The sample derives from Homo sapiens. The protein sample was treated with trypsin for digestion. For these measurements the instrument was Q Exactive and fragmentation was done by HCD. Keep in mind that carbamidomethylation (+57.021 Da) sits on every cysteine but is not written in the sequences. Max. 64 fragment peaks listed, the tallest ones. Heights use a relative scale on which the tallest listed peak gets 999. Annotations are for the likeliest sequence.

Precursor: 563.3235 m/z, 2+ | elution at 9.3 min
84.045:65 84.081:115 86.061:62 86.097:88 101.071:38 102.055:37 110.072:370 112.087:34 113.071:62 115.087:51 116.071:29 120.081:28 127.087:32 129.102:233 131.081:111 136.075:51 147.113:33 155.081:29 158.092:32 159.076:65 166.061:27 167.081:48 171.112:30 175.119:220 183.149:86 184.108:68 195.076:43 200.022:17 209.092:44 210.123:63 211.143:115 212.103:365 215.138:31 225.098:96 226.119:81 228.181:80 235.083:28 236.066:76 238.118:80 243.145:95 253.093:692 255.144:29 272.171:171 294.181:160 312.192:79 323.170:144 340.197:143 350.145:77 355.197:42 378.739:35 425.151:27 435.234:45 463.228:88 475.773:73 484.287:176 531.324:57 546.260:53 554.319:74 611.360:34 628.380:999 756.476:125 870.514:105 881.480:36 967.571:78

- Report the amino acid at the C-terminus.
  The residue is arginine (R).

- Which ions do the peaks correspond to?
    84.081 imm(K-NH3)
  112.087 imm(R-NH3)
  131.081 a2+
  158.092 y1-NH3+
  159.076 b2+
  175.119 y1+
  238.118 b3-H2O+
  340.197 internal-PNK
  355.197 internal-PSVA
  378.739 y7++
  475.773 y9-NH3++
  484.287 y9++
  531.324 y5+
  554.319 precursor-H2O++
  628.380 y6+
  756.476 y7+
  870.514 y8+
  967.571 y9+

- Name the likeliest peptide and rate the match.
  GTPNKPSVAVR 99%

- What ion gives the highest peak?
  The ion y6+ gives the peak at m/z 628.380; it corresponds to the last 6 residues (PSVAVR), charge 1+.